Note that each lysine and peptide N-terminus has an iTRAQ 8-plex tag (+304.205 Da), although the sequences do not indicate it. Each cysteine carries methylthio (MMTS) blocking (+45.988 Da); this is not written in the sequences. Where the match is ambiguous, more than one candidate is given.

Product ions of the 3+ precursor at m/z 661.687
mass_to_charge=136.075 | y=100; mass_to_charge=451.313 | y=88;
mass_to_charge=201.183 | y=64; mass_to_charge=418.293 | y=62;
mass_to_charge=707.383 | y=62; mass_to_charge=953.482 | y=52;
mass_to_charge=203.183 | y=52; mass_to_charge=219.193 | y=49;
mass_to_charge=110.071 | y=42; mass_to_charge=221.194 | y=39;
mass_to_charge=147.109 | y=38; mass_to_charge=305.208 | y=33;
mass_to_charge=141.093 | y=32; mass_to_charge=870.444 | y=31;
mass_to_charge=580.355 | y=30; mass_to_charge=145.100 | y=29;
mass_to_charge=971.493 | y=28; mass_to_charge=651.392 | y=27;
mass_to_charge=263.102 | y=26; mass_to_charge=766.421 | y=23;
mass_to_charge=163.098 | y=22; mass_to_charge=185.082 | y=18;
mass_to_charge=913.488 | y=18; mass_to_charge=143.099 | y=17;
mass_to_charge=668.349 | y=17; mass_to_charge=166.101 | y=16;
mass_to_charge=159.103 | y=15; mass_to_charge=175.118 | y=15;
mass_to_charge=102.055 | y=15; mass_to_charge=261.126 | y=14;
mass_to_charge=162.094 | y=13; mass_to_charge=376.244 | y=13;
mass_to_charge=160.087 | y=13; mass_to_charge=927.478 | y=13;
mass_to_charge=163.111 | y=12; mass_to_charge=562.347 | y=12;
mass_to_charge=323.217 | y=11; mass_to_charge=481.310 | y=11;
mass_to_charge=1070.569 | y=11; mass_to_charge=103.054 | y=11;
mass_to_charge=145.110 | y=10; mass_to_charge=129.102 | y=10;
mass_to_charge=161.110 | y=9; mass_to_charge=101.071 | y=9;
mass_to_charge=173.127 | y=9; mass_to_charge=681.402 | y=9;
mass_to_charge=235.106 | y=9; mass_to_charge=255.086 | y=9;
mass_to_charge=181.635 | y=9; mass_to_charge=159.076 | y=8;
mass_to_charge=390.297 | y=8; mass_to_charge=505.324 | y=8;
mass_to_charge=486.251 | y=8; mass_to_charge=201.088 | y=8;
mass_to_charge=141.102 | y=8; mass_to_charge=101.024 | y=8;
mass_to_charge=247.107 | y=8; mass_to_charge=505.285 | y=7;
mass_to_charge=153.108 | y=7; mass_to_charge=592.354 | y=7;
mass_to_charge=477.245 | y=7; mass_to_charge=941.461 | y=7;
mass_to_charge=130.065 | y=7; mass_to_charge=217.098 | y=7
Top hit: ISSDYTVFDAEK (confidence 99%)
Modifications: only the fixed ones
Theoretical neutral mass: 1982.0458 Da
Intensity explained: 47%
Species: Trichinella pseudospiralis
Matched peaks:
mass_to_charge=136.075 | y=100 | label=immonium Y; mass_to_charge=451.313 | y=88 | label=y1;
mass_to_charge=201.183 | y=64 | label=unassigned; mass_to_charge=418.293 | y=62 | label=b1;
mass_to_charge=707.383 | y=62 | label=b4; mass_to_charge=953.482 | y=52 | label=b6-H2O;
mass_to_charge=203.183 | y=52 | label=unassigned; mass_to_charge=219.193 | y=49 | label=unassigned;
mass_to_charge=110.071 | y=42 | label=unassigned; mass_to_charge=221.194 | y=39 | label=unassigned;
mass_to_charge=147.109 | y=38 | label=unassigned; mass_to_charge=305.208 | y=33 | label=whole tag;
mass_to_charge=141.093 | y=32 | label=unassigned; mass_to_charge=870.444 | y=31 | label=b5;
mass_to_charge=580.355 | y=30 | label=y2; mass_to_charge=145.100 | y=29 | label=unassigned;
mass_to_charge=971.493 | y=28 | label=b6; mass_to_charge=651.392 | y=27 | label=y3;
mass_to_charge=263.102 | y=26 | label=FD internal; mass_to_charge=766.421 | y=23 | label=y4;
mass_to_charge=163.098 | y=22 | label=unassigned; mass_to_charge=185.082 | y=18 | label=unassigned;
mass_to_charge=913.488 | y=18 | label=y5; mass_to_charge=143.099 | y=17 | label=unassigned;
mass_to_charge=668.349 | y=17 | label=unassigned; mass_to_charge=166.101 | y=16 | label=unassigned;
mass_to_charge=159.103 | y=15 | label=unassigned; mass_to_charge=175.118 | y=15 | label=unassigned;
mass_to_charge=102.055 | y=15 | label=immonium E; mass_to_charge=261.126 | y=14 | label=unassigned;
mass_to_charge=162.094 | y=13 | label=unassigned; mass_to_charge=376.244 | y=13 | label=unassigned;
mass_to_charge=160.087 | y=13 | label=unassigned; mass_to_charge=927.478 | y=13 | label=unassigned;
mass_to_charge=163.111 | y=12 | label=unassigned; mass_to_charge=562.347 | y=12 | label=y2-H2O;
mass_to_charge=323.217 | y=11 | label=unassigned; mass_to_charge=481.310 | y=11 | label=unassigned;
mass_to_charge=1070.569 | y=11 | label=b7; mass_to_charge=103.054 | y=11 | label=unassigned;
mass_to_charge=145.110 | y=10 | label=unassigned; mass_to_charge=129.102 | y=10 | label=unassigned;
mass_to_charge=161.110 | y=9 | label=unassigned; mass_to_charge=101.071 | y=9 | label=unassigned;
mass_to_charge=173.127 | y=9 | label=unassigned; mass_to_charge=681.402 | y=9 | label=unassigned;
mass_to_charge=235.106 | y=9 | label=FD-CO internal; mass_to_charge=255.086 | y=9 | label=unassigned;
mass_to_charge=181.635 | y=9 | label=unassigned; mass_to_charge=159.076 | y=8 | label=unassigned;
mass_to_charge=390.297 | y=8 | label=a1; mass_to_charge=505.324 | y=8 | label=b2;
mass_to_charge=486.251 | y=8 | label=unassigned; mass_to_charge=201.088 | y=8 | label=AE internal;
mass_to_charge=141.102 | y=8 | label=unassigned; mass_to_charge=101.024 | y=8 | label=unassigned;
mass_to_charge=247.107 | y=8 | label=unassigned; mass_to_charge=505.285 | y=7 | label=unassigned;
mass_to_charge=153.108 | y=7 | label=unassigned; mass_to_charge=592.354 | y=7 | label=b3;
mass_to_charge=477.245 | y=7 | label=unassigned; mass_to_charge=941.461 | y=7 | label=unassigned;
mass_to_charge=130.065 | y=7 | label=unassigned; mass_to_charge=217.098 | y=7 | label=unassigned

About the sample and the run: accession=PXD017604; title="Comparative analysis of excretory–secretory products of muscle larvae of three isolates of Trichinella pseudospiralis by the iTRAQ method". Source species: Trichinella pseudospiralis. Sample conditions: material: excretory-secretory products of muscle larvae; time: muscle larva stage; isolates mixed: USA, Australia, Russia (2 channels each). The proteins underwent trypsin digestion. Acquisition instrument: Q Exactive.